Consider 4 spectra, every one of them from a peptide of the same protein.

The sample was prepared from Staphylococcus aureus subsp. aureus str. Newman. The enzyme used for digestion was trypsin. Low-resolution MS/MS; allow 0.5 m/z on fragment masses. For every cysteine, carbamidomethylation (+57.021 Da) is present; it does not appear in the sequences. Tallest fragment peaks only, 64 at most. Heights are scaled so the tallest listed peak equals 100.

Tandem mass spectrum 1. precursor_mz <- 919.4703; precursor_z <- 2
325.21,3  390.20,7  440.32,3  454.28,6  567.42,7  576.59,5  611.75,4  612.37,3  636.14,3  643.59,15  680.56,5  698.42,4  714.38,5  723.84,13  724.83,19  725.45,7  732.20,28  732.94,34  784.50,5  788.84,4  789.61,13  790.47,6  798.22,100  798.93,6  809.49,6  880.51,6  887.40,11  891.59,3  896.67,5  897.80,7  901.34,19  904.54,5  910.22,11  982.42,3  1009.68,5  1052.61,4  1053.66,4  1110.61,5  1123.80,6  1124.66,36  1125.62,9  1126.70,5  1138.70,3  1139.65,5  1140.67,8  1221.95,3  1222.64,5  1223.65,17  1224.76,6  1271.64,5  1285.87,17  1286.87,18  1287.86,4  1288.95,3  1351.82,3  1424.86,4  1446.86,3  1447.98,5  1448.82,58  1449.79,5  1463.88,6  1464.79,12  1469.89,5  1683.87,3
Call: LEM(+15.99)PQVDEAELLEGLK(+8.01) [0.99]
Peak annotations: 798.22 is y14 2+ | 1448.82 is y13 | 1124.66 is y10 | 724.83 is y13 2+ | 1223.65 is y11 | 789.61 is y14-H2O 2+ | 910.22 is precursor-H2O 2+ | 1125.62 is y10 isotope | 567.42 is y5 | 390.20 is b3 | 809.49 is y7 | 880.51 is y8 | 1224.76 is y11 isotope | 454.28 is y4 | 680.56 is y6 | 714.38 is b6 | 1009.68 is y9 | 1271.64 is b11 | 1449.79 is y13 isotope | 612.37 is y11 2+ | 325.21 is y3 | 1683.87 is b15 | 1351.82 is y12

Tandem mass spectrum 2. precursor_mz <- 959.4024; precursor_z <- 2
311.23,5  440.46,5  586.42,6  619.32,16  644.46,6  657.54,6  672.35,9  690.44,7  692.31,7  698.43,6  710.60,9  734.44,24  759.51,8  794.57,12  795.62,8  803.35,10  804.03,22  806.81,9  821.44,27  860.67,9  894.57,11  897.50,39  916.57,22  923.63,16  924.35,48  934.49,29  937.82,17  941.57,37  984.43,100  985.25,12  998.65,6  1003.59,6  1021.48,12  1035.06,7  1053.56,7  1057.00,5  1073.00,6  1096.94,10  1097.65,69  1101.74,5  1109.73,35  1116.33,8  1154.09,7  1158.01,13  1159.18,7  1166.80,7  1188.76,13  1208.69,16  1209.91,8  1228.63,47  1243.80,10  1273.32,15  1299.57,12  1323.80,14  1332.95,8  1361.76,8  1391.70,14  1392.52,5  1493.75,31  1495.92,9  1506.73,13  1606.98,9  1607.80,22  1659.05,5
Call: YFTDYMLSYDYDADK(+8.01) [0.99]
Peak annotations: 984.43 is y8 | 1097.65 is y9 | 1228.63 is y10 | 897.50 is y7 | 934.49 is b7 | 821.44 is b6 | 734.44 is y6 | 916.57 is b7-H2O | 1607.80 is y13 | 619.32 is y5 | 1391.70 is y11 | 1506.73 is y12 | 1021.48 is b8 | 985.25 is y8 isotope | 1299.57 is b10 | 803.35 is b6-H2O | 672.35 is b5-H2O | 690.44 is b5 | 1003.59 is b8-H2O | 1392.52 is y11 isotope | 440.46 is y7-H2O 2+ | 311.23 is b2

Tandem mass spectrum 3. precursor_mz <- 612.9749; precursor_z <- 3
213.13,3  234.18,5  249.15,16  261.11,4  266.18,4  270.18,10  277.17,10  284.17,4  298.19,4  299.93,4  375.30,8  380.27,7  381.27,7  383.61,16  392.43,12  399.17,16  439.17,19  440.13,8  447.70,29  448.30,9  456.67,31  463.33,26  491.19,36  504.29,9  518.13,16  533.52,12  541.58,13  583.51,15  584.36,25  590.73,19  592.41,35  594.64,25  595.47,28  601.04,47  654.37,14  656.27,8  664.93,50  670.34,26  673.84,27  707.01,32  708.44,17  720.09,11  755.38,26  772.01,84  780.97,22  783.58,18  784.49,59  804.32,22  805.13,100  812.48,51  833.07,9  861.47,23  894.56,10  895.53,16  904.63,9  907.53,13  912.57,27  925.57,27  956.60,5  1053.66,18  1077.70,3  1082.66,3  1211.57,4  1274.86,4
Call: LYDVYTGIQNGTLEDK(+8.01) [0.99]
Peak annotations: 772.01 is y14-H2O 2+ | 784.49 is y7 | 812.48 is b7 | 664.93 is y12-H2O 2+ | 491.19 is b4 | 592.41 is y11 2+ | 456.67 is y8 2+ | 595.47 is y5-H2O | 912.57 is y8 | 925.57 is b8 | 673.84 is y12 2+ | 463.33 is b8 2+ or a4 | 670.34 is y6 | 755.38 is b6 | 584.36 is b10 2+ | 780.97 is y14 2+ | 1053.66 is b9 | 249.15 is a2 | 399.17 is y3 | 895.53 is y8-NH3 | 583.51 is y11-H2O 2+ | 654.37 is b5 | 907.53 is b8-H2O | 720.09 is b13 2+ | 270.18 is y2 | 894.56 is y8-H2O | 277.17 is b2 | 833.07 is b15-H2O 2+ | 1082.66 is y10

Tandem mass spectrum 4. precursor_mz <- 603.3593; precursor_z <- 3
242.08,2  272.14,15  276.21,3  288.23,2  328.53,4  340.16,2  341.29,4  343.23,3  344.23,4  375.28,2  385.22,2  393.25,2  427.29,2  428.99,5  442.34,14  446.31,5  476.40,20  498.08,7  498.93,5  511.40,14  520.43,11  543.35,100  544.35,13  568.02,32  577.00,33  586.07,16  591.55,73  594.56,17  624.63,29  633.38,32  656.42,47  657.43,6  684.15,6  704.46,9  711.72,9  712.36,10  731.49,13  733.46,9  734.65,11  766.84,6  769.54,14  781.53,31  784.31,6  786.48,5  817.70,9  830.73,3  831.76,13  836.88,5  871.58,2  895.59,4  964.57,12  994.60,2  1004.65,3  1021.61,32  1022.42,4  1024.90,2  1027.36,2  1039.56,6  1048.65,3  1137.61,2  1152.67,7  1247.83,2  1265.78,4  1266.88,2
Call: KVITPELNGSILPGITR [0.99]
Peak annotations: 543.35 is y5 | 656.42 is y6 | 577.00 is b11 2+ | 568.02 is b11-H2O 2+ | 633.38 is b12 2+ | 1021.61 is b10-H2O | 781.53 is b7 | 624.63 is b12-H2O 2+ | 272.14 is y5 2+ | 511.40 is a5 or b10-H2O 2+ | 442.34 is b4 | 769.54 is y7 | 831.76 is y16-H2O 2+ | 544.35 is y5 isotope | 734.65 is y14 2+ | 520.43 is b10 2+ | 817.70 is b16 2+ | 1152.67 is b11 | 657.43 is y6 isotope | 684.15 is y13 2+ | 1039.56 is b10 | 428.99 is y8 2+ | 446.31 is y4 | 1022.42 is b10-H2O isotope | 341.29 is b3 | 1265.78 is b12 | 895.59 is b8 | 276.21 is y2 | 1247.83 is b12-H2O | 1266.88 is b12 isotope

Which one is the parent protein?
Probable branched-chain-amino-acid aminotransferase (ilvE, P63512).

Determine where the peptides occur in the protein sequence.
YFTDYMLSYDYDADK (27-41), LEMPQVDEAELLEGLK (101-116), KVITPELNGSILPGITR (245-261), LYDVYTGIQNGTLEDK (333-348).

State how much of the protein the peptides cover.
Coverage by residue: 64 of 358 (18%).